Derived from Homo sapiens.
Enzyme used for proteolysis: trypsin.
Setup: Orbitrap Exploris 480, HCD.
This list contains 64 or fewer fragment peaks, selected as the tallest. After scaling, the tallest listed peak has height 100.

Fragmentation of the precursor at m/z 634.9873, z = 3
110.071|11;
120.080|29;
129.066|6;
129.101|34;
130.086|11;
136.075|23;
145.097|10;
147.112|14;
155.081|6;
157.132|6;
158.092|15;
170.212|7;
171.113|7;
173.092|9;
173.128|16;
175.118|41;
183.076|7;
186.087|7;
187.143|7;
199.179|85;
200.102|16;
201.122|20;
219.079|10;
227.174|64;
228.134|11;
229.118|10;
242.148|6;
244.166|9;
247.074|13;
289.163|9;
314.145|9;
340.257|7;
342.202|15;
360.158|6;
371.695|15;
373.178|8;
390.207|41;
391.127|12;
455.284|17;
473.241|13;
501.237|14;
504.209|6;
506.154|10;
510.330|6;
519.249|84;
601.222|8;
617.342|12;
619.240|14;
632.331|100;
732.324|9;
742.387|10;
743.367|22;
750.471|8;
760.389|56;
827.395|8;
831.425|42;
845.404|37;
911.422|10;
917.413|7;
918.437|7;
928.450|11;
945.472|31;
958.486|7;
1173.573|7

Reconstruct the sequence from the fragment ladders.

Precursor m/z 634.9873 at 3+ works out to 1901.940 Da neutral mass.

The y series goes from the C-terminus, and its starting value is water plus a proton (19.018):
y1 175.118: +156.100 = R
y2 289.163: +114.045 = N
y3 390.207: +101.044 = T
y4 519.249: +129.042 = E
y5 632.331: +113.082 = L/I
y6 760.389: +128.058 = Q
y7 831.425: +71.036 = A
y8 945.472: +114.047 = N
y10 1173.573: +228.101 = a gap consistent with D + L/I, or E + V, or M + P, or N + N
What is left from the last y ion to MH+: 729.37 = a gap, not read here

The b-ion series, read from the N-terminus, with a start of 1.007 (one proton):
b2 227.174: +226.167 = possibly L/I + L/I
b3 340.257: +113.083 = L/I
b4 455.284: +115.027 = D
b? 845.404: +390.120 = a gap, not read here
b? 958.486: +113.082 = L/I

Across the two ladders, b 455.284 to the complement of y 1173.573: 275.10 = a gap consistent with M(+15.99) + Q
Across the two ladders, b 845.404 to the complement of y 1173.573: 115.02 = D

These steps get as far as (226.167 Da)LD(275.10 Da)DLNAQLETNR, leaving the gaps open. Leu and Ile weigh the same, so both are written L.

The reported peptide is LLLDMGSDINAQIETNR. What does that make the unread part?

The gap of 226.167 is LL, calculated 226.168.
The gap of 275.10 is MGS, calculated 275.094.
The peptide's calculated mass is 1901.952 Da.

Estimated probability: 99%
Peak annotations:
632.331  y5+
199.179  a2+
519.249  y4+
227.174  b2+
760.389  y6+
831.425  y7+
175.118  y1+
390.207  y3+
845.404  b8+
945.472  y8+
743.367  y6-NH3+
201.122  internal LD-CO
455.284  b4+
200.102  internal AQ
158.092  y1-NH3+
342.202  internal LLD
371.695  y6-H2O++
501.237  y4-H2O+
247.074  internal DM
473.241  y8++
391.127  internal DMGS
928.450  y8-NH3+
228.134  internal IN
229.118  internal LD
219.079  internal DM-CO
742.387  y6-H2O+
314.145  internal NAQ
289.163  y2+
827.395  b8-H2O+
373.178  y3-NH3+
186.087  internal NA
340.257  b3+
958.486  b9+
1173.573  y10+
242.148  internal QI
360.158  internal LDM